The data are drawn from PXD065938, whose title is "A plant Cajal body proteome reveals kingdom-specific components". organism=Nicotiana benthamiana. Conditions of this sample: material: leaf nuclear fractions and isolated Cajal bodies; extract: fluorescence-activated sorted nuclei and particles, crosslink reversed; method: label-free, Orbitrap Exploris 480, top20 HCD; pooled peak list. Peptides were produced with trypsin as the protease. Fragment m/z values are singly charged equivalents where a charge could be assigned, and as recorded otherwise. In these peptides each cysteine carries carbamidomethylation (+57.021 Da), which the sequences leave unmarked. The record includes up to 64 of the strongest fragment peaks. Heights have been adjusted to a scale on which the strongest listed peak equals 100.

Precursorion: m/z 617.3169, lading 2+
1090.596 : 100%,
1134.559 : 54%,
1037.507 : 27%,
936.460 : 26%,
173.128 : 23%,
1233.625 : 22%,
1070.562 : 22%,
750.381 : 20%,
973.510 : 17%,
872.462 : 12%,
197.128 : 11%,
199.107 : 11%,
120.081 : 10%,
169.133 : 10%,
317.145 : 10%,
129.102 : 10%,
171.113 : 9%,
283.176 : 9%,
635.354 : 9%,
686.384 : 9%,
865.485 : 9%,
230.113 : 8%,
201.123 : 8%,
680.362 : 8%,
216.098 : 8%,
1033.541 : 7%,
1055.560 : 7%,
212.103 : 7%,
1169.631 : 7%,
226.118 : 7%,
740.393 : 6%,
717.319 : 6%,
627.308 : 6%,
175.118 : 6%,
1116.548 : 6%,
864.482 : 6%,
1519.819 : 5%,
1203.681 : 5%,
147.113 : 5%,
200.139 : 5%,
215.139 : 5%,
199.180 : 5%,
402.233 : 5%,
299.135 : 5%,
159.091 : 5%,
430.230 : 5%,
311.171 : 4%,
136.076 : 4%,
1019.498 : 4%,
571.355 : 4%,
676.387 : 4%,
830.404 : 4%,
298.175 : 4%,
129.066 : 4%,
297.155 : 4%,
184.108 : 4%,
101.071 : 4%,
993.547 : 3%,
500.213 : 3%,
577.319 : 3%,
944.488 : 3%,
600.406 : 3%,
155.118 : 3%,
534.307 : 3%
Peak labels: 175.118 (y(1) +R); 534.307 (y(4) +LVM(+15.99)); 635.354 (y(5) +T); 750.381 (y(6) +D); 936.460 (y(7) +W); 1037.507 (y(8) +T); 1134.559 (y(9) +P); 197.128 (b(2) +VP); 298.175 (b(3) +T); 571.355 (y(5)-CH4SO); 686.384 (y(6)-CH4SO); 872.462 (y(7)-CH4SO); 973.510 (y(8)-CH4SO); 1019.498 (y(8)-H2O); 1070.562 (y(9)-CH4SO); 1116.548 (y(9)-H2O); 169.133 (a(2)); 1233.625 (precursor); 500.213 (int(PTWD)); 159.091 (imm W)
Rank 1: VPTWDTLVM(+15.99)R (near certain, 99%)
Modifications: oxidation on M9; Chemical formula: C55H88N14O16S; Share of listed intensity explained: 42%; Cleavages seen: 7 of 9; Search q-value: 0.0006; From protein: PAX3- and PAX7-binding protein 1 (LOC104222672, A0A1U7WC44); Order not fixed by the main ion series: L7-M9